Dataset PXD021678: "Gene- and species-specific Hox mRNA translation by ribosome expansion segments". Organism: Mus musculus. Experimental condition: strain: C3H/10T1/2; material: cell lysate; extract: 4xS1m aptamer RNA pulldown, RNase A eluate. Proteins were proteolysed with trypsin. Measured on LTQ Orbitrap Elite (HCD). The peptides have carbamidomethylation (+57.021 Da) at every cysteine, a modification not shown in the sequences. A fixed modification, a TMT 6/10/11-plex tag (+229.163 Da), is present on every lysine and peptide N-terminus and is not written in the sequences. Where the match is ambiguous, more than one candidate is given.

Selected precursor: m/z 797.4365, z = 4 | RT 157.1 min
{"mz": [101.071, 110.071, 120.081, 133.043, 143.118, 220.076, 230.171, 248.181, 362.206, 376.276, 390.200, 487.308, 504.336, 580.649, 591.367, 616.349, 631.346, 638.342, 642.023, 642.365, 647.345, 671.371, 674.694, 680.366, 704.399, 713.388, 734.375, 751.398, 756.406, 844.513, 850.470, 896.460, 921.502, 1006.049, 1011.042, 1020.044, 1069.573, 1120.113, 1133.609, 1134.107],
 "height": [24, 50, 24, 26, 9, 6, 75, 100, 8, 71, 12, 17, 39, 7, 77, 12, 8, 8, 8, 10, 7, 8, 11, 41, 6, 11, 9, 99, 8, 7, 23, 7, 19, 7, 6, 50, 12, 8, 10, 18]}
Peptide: CKPVNTFVHESLAD[-18.0106]VQAVCSQK [weak]; alternatively CKPVNT[-18.0106]FVHESLADVQAVCSQK [very weak]; alternatively CKPVNTFVHES[-18.0106]LADVQAVCSQK [very weak]; alternatively CKPVNTFVHE[-18.0106]SLADVQAVCSQK [very weak]
Organism: Bos taurus
Precursor neutral mass: 3185.717 Da
Identified fragments under the best match: y1 at 376.276; y2 at 504.336; y3 at 591.367; y4 at 751.398; y5 at 850.470; y6 at 921.502; b1 at 390.200; b3 at 844.513; b14²⁺ at 1020.044; b14³⁺ at 680.366; b15²⁺ at 1069.573; b15³⁺ at 713.388; b16²⁺ at 1133.609; y2-NH3 at 487.308; y4-NH3 at 734.375; b14-H2O²⁺ at 1011.042; a1 at 362.206; Imm-Q at 101.071; Imm-H at 110.071; Imm-F at 120.081; Imm-C(cam) at 133.043; whole tag at 230.171; b16²⁺ 13C at 1134.107